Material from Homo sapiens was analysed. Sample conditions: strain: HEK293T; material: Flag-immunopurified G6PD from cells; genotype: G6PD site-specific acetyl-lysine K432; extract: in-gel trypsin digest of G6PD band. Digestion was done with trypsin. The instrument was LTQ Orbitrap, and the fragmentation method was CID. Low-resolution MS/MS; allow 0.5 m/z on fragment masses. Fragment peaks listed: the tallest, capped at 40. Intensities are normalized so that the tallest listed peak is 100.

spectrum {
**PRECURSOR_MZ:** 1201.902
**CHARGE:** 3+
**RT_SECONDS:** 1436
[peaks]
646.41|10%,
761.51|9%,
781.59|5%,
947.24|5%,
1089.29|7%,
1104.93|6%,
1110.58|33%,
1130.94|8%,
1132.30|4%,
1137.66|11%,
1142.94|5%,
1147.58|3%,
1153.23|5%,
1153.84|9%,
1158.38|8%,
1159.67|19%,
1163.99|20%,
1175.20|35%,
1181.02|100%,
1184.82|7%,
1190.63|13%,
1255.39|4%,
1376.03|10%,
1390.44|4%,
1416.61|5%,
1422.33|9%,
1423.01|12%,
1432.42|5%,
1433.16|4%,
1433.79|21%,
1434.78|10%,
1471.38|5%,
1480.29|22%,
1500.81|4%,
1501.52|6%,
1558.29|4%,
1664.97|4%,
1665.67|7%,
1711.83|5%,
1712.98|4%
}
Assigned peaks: 646.41 [y5], 761.51 [y6 +D], 1433.79 [y13], 781.59 [y14^2 +K], 947.24 [y17^2 +AME], 1376.03 [y24^2], 1432.42 [y25^2 +L], 1500.81 [y26^2 +H], 1130.94 [y29^3 +M[Oxidation]QN], 1163.99 [y30^3 +V], 1711.83 [b14], 1422.33 [b25^2], 1664.97 [b29^2], 1110.58 [b29^3], 1181.02 [y21-H2O^2 or y21-NH3^2], 1434.78 [y13+i], 1712.98 [b14+i]
Best hit: DVM[Oxidation]QNHLLQMLC[Carbamidomethyl]LVAMEKPASTNSDDVRDEK
Reliability: favoured, 75%
Close rivals: DVMQNHLLQM[Oxidation]LC[Carbamidomethyl]LVAMEKPASTNSDDVRDEK (outside chance, 10%)
Protein match: Glucose-6-phosphate 1-dehydrogenase (G6PD, P11413)
Taxon: Homo sapiens